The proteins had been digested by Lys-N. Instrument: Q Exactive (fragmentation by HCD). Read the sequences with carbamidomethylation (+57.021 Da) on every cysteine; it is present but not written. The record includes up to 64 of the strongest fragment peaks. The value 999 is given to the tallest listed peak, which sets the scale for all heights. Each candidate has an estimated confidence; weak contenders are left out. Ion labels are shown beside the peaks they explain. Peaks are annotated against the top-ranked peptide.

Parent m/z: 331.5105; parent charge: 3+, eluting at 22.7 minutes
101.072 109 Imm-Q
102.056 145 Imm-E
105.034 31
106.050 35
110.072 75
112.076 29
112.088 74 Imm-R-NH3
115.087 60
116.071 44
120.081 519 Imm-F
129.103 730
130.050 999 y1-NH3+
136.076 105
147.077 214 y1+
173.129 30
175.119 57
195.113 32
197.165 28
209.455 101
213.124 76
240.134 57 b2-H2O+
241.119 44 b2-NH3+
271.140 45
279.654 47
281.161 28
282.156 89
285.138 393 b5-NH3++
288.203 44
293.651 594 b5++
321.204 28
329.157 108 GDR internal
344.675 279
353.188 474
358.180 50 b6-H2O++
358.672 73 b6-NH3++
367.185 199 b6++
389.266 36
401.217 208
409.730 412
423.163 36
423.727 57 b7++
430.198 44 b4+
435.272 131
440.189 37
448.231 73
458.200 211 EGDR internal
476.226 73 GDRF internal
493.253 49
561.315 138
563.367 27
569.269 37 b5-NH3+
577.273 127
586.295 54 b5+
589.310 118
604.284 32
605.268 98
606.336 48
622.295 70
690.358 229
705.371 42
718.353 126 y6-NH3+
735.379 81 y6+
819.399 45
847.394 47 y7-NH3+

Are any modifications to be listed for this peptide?
No, none to report.

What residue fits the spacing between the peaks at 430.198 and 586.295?
The separation is 156.097, consistent with arginine (R) at residue mass 156.101.

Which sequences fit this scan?
KEGDRFLQ
Estimated probability: 0.99